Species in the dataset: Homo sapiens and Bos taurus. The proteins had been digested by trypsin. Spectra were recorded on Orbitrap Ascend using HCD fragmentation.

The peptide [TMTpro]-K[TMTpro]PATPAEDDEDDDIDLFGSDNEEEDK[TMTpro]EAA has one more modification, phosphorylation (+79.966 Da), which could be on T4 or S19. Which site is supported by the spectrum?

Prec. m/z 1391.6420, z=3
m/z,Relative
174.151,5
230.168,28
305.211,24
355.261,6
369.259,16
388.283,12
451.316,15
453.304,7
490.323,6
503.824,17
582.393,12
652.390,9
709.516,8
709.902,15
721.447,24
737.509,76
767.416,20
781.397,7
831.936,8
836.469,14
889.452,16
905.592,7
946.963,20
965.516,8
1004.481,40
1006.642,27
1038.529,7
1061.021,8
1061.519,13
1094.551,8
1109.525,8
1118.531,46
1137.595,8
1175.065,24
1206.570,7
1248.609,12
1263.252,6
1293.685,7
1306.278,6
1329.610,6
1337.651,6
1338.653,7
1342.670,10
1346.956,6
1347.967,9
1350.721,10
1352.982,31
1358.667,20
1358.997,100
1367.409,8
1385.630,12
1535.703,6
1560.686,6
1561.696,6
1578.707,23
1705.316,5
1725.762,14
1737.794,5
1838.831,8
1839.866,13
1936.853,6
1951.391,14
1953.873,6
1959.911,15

A fit to b13^2 at 1004.481, b4 at 1006.642 and b15^2 at 1118.531 is obtained with S19 and not with T4. Modified at S19: [TMTpro]-K[TMTpro]PATPAEDDEDDDIDLFGS[Phospho]DNEEEDK[TMTpro]EAA.

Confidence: 90%
Annotated peaks: intact tag 305.211 | b1^2 369.259 | b3^2 453.304 | b4^2 503.824 | b7^2 652.390 | a1 709.516 | b8^2 709.902 | b1 737.509 | b9^2 767.416 | b10^2 831.936 | b11^2 889.452 | b3 905.592 | b12^2 946.963 | b13^2 1004.481 | b4 1006.642 | b14^2 1061.021 | b14^2 isotope 1061.519 | b15-H2O^2 1109.525 | b15^2 1118.531 | b16^2 1175.065 | y8-H2O 1206.570 | b17^2 1248.609 | precursor-H2O^3 1385.630